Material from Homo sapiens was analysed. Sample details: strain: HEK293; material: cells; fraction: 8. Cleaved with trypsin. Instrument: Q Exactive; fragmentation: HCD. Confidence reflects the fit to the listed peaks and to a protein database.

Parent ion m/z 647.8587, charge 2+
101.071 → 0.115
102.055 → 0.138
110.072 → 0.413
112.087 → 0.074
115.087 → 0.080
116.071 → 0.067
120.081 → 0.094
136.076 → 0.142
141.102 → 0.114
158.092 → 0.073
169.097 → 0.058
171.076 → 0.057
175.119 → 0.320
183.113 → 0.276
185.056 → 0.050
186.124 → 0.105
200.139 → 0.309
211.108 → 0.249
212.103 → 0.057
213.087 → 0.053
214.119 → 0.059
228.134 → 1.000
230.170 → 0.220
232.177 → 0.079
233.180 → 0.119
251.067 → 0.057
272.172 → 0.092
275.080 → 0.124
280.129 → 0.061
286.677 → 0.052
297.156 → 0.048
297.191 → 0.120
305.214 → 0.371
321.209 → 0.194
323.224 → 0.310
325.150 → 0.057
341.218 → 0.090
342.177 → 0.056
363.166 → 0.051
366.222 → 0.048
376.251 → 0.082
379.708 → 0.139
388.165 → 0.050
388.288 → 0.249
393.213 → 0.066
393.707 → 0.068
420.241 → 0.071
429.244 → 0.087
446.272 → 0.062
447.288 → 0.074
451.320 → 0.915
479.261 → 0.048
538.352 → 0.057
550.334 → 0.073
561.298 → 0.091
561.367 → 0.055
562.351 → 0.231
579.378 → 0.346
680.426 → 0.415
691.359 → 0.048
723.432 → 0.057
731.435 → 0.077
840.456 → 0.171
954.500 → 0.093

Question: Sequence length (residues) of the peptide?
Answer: 8 residues.

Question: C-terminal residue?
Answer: K (lysine).

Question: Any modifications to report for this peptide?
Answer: Yes, report carbamidomethylation on C5 and a TMTpro tag on K8.

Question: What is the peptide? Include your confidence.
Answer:
  INLNC[Carbamidomethyl]TQK[TMTpro], probability 0.99

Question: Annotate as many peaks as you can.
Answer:
Q immonium 101.071
a2 200.139
b2-NH3 211.108
b2 228.134
tag ion 305.214
b3 341.218
NLN internal 342.177
LNC[Carbamidomethyl] internal 388.165
y1 451.320
y2-H2O 561.367
y2-NH3 562.351
y2 579.378
y3 680.426
y4 840.456
y5 954.500

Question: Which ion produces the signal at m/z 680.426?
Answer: The ion y3 gives the peak at m/z 680.426; it corresponds to the last 3 residues (TQK), charge 1+.

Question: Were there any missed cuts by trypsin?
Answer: It has none.